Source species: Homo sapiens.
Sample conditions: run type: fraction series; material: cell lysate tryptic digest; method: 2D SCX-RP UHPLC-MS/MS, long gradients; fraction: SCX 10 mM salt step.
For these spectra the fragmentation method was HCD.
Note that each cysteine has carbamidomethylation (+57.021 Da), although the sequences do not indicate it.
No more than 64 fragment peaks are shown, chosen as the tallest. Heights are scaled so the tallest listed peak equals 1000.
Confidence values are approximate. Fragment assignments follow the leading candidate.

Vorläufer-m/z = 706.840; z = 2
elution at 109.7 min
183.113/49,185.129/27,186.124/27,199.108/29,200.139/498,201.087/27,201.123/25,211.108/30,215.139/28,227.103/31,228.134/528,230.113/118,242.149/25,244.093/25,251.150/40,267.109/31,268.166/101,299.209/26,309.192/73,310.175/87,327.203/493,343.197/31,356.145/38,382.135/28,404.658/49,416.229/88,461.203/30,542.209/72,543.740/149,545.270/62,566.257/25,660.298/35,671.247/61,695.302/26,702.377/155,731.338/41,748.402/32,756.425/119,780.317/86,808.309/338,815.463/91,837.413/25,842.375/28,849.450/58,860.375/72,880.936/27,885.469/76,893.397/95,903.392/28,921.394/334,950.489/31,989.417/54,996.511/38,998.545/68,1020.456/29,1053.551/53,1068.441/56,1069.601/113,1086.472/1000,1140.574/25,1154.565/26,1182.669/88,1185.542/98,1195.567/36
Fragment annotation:
ion	m/z
internal PE-CO	199.11
a(2)+	200.14
internal EA	201.09
b(2)-NH3+	211.11
internal PE	227.10
b(2)+	228.13
internal HL	251.15
internal EH	267.11
a(3)+	299.21
b(3)-H2O+	309.19
b(3)-NH3+	310.18
b(3)+	327.20
internal PEE	356.15
internal DEH	382.14
y(3)+	416.23
internal PEEAD	542.21
y(9)++	543.74
y(4)+	545.27
y(5)+	660.30
internal PEEADE	671.25
y(6)+	731.34
y(7)-H2O+	842.38
y(7)+	860.38
y(8)+	989.42
y(9)+	1086.47
y(10)+	1185.54
Proposed peptide: NLVPEEADEHLF (confidence 0.99)
Modified residues: none; Elemental formula: C63H93N15O22; Monoisotopic mass: 1411.6620 Da; Matched intensity: 59%; Protein: Glutathione-specific gamma-glutamylcyclotransferase 2 (CHAC2, Q8WUX2); Residues: 154-165; Observed mass: 1411.665 Da; Order taken from the database: N1-L2, H10-F12